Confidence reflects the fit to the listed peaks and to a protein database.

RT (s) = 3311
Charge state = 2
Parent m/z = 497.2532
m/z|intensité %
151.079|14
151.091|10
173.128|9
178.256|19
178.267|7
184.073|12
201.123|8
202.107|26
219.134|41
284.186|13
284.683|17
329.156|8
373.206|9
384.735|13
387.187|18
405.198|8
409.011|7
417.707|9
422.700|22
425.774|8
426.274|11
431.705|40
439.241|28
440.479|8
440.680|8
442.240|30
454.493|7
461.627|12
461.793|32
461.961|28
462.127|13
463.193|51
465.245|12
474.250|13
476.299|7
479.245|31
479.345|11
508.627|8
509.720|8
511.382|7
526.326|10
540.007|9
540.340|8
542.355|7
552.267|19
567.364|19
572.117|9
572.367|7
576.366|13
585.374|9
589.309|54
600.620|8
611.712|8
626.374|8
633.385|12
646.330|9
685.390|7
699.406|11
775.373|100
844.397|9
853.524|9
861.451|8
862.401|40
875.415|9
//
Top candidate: DGRIFGESI [very strong]
Modifications: none
Mass error: -0.9 ppm
Explained intensity: 40%
Cleavages seen: 6 of 8
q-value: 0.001
Protein match: Nucleoporin NUP35 (NUP35, Q8NFH5)
Protein positions: 228-236
Organism: Homo sapiens
Precursor neutral mass: 992.492 Da
Order taken from the database: D1-R3
Fragment annotation: y2-H2O = 201.123, y2 = 219.134, b3 = 329.156, y4-H2O = 387.187, y4 = 405.198, b8-H2O²⁺ = 422.700, b8²⁺ = 431.705, b4 = 442.240, y5 = 552.267, b5 = 589.309, b6 = 646.330, b7 = 775.373, b8-H2O = 844.397, y8-NH3 = 861.451, b8 = 862.401

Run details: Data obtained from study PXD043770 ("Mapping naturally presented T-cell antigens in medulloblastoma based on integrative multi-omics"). The origin of the sample is Homo sapiens. Sample details: material: brain tumor tissue; clinical group: medulloblastoma; extract: HLA class I immunoprecipitation (W6/32). The peptides were analyzed without enzymatic digestion. The spectra come from Orbitrap Fusion Lumos, and fragmentation was by CID.